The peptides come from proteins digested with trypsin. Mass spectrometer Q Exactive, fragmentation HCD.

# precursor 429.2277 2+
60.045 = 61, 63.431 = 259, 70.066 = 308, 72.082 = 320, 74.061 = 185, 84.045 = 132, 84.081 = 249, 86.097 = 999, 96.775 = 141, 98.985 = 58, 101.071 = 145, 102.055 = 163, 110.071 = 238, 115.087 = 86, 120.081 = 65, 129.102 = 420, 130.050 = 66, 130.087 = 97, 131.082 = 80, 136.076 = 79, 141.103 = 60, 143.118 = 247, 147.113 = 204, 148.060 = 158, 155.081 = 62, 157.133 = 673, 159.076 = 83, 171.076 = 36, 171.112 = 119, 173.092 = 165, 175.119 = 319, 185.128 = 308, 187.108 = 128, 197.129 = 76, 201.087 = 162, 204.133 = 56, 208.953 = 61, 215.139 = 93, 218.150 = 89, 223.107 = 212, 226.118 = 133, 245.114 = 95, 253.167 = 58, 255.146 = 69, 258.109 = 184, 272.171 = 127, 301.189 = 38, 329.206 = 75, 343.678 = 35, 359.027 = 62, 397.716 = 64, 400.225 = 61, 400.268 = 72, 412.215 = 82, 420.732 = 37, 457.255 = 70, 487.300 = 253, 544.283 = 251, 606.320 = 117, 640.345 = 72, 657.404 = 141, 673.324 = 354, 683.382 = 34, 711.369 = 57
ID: ALESGQPR
ID confidence: 99%
Modifications: none; Calculated mass: 856.4403 Da; Error: +0.7 ppm; Cleavages seen: 5 of 7; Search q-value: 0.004; Residues the ladder does not order: A1-L2, G5-Q6
Fragment assignments:
* 175.119 = y1
* 272.171 = y2
* 457.255 = y4
* 544.283 = y5
* 673.324 = y6
* 185.128 = b2
* 255.146 = y2-NH3
* 157.133 = a2
* 60.045 = S immonium
* 70.066 = P immonium
* 84.045 = E-H2O immonium
* 86.097 = L/I immonium
* 101.071 = Q immonium
* 102.055 = E immonium